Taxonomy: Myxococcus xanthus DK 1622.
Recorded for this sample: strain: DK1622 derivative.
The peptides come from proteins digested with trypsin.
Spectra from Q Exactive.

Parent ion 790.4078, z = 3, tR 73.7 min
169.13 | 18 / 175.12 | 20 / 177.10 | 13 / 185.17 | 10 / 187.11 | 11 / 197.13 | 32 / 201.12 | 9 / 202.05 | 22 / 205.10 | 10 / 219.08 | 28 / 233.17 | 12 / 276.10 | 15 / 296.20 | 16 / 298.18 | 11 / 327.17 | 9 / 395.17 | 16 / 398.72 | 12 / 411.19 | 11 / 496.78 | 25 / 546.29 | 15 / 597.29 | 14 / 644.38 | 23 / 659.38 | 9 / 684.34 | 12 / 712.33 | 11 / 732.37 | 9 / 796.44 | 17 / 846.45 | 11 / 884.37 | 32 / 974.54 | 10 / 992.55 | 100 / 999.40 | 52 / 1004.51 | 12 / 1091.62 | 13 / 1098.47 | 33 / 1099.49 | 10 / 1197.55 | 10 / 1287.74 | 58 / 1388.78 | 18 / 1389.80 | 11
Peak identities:
  546.29 y_5
  659.38 y_6 +I
  796.44 y_7 +H
  398.72 y_7++
  992.55 y_9 +PV
  496.78 y_9++
  1091.62 y_10 +V
  1287.74 y_12 +PV
  644.38 y_12++
  1388.78 y_13 +T
  219.08 b_2 +AM(ox)
  276.10 b_3 +G
  974.54 y_9-H2O
  169.13 internal-PV-CO
  177.10 internal-GF-CO
  187.11 internal-VS
  197.13 internal-PV
  201.12 internal-VT
  205.10 internal-GF
  296.20 internal-PVV
  298.18 internal-VTP
Peptide: AM(ox)GFDTGVSVTPVVPVHIGDQVK
Confidence in the match: probable, 90%
PTMs: oxidation on M2
Calculated mass: 2368.2097 Da
Error: -3.4 ppm
Matched intensity: 60%
Bonds covered: 9 of 22
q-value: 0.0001
Observed mass: 2368.202 Da